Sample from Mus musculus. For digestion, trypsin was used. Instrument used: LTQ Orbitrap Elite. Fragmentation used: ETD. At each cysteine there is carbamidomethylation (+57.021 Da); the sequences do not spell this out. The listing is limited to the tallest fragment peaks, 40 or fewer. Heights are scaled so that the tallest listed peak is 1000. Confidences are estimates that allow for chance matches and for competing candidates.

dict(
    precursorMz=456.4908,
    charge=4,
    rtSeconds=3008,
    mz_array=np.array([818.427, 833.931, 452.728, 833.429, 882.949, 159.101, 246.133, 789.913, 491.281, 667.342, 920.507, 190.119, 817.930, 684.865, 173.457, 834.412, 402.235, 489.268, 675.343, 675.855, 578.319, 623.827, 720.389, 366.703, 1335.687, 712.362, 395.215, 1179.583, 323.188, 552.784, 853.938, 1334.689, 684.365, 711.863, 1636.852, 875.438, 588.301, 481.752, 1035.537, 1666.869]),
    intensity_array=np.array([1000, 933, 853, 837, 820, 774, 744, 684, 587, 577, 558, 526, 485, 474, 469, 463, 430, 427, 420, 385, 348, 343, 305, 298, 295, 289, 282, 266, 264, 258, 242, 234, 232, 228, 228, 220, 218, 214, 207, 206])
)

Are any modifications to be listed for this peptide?
No, nothing to report.

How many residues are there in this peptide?
It has 18 residues.

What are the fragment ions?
{"159.101": "z1 +R", "246.133": "z2 +S", "402.235": "z3 +R", "489.268": "z4 +S", "323.188": "z5++ +R", "366.703": "z6++ +S", "395.215": "z7++ +G", "452.728": "z8++ +D", "552.784": "z10++ +SI", "588.301": "z11++ +A", "623.827": "z12++ +A", "667.342": "z13++ +S", "817.930": "z16++ +SLT", "190.119": "c2 +TA", "491.281": "c5 +SLT", "578.319": "c6 +S", "720.389": "c8 +AA", "920.507": "c10 +SI", "1035.537": "c11 +D", "1179.583": "c13 +GS", "1335.687": "c14 +R", "711.863": "c15++ +S", "789.913": "c16++ +R", "833.429": "c17++ +S", "1334.689": "z13+H", "712.362": "c15++ M+1", "833.931": "c17++ M+1"}

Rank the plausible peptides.
* TASLTSAASIDGSRSRSR [99%]